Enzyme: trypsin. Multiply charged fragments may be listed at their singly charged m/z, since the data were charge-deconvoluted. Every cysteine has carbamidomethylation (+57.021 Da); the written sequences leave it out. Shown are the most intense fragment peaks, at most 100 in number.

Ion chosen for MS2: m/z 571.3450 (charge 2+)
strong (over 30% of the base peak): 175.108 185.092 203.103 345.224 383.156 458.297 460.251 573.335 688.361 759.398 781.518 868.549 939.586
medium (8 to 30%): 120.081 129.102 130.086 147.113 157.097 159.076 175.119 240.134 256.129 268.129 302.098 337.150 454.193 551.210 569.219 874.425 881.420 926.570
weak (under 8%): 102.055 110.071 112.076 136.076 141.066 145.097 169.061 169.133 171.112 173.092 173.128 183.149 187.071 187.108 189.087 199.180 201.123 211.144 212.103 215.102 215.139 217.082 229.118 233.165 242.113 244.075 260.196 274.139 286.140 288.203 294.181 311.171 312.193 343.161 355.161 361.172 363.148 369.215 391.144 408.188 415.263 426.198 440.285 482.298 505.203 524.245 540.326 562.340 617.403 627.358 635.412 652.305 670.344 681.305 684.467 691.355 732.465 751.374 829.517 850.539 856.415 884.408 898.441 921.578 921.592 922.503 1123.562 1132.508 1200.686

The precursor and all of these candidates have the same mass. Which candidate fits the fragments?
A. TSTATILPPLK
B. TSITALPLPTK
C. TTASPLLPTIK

(C)
b and y ion matches: 5 for A, 3 for B and 10 for C.

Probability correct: 0.99
Fragment matches: 129.102 = y1-H2O; 130.086 = y1-NH3; 147.113 = y1; 175.108 = a2; 185.092 = b2-H2O; 203.103 = b2; 256.129 = b3-H2O; 260.196 = y2; 274.139 = b3; 294.181 = LPT-H2O internal; 312.193 = LPT internal; 343.161 = b4-H2O; 361.172 = b4; 369.215 = ASPL internal; 440.285 = y4-H2O; 458.297 = y4; 562.340 = p-H2O 2+; 635.412 = PLLPTI internal; 684.467 = y6; 781.518 = y7; 850.539 = y8-H2O; 868.549 = y8; 921.578 = y9-H2O; 939.586 = y9